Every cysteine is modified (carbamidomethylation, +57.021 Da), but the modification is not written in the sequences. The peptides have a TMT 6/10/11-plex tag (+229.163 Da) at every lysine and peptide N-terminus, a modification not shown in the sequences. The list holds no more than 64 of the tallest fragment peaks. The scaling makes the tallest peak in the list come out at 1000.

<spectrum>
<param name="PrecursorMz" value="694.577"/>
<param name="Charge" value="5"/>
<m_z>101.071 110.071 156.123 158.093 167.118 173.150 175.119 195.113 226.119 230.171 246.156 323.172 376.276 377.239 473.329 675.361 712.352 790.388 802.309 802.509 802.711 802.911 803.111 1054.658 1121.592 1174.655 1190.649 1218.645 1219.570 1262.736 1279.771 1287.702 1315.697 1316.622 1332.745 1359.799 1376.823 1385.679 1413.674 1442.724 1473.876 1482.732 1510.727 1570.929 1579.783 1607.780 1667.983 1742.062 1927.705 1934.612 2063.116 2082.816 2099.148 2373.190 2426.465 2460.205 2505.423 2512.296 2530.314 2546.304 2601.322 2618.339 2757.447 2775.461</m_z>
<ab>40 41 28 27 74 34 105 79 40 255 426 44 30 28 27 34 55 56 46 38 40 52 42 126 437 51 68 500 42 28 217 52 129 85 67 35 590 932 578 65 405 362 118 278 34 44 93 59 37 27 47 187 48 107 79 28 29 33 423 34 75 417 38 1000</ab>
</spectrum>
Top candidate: VISHDRDS(+79.97)PPPPPPPPPPPQPQPSLKR
Reliability: 60%
Next best: VIS(+79.97)HDRDSPPPPPPPPPPPQPQPSLKR 35%
The site of the modification is ambiguous.
Peaks accounted for (top candidate): [(101.07, "immonium Q"), (110.07, "immonium H"), (158.09, "y1-NH3"), (167.12, "PP-CO internal"), (175.12, "y1"), (195.11, "PP internal"), (226.12, "PQ internal"), (230.17, "whole tag"), (323.17, "PPQ internal"), (1054.66, "y7"), (1121.59, "b8-H3PO4"), (1218.65, "b9-H3PO4"), (1219.57, "b8"), (1262.74, "y9-NH3"), (1279.77, "y9"), (1315.70, "b10-H3PO4"), (1316.62, "b9"), (1359.80, "y10-NH3"), (1376.82, "y10"), (1385.68, "a10"), (1413.67, "b10"), (1473.88, "y11"), (1482.73, "a11"), (1510.73, "b11"), (1570.93, "y12"), (1579.78, "a12"), (1607.78, "b12"), (1667.98, "y13")]

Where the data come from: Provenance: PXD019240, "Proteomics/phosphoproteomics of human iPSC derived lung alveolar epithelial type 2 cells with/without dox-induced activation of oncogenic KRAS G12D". The sample was taken from Homo sapiens. The enzyme used for digestion was trypsin. MS/MS acquired on Q Exactive HF-X. The peak lists were processed by MaxQuant, which moves fragments of known charge to their 1+ m/z.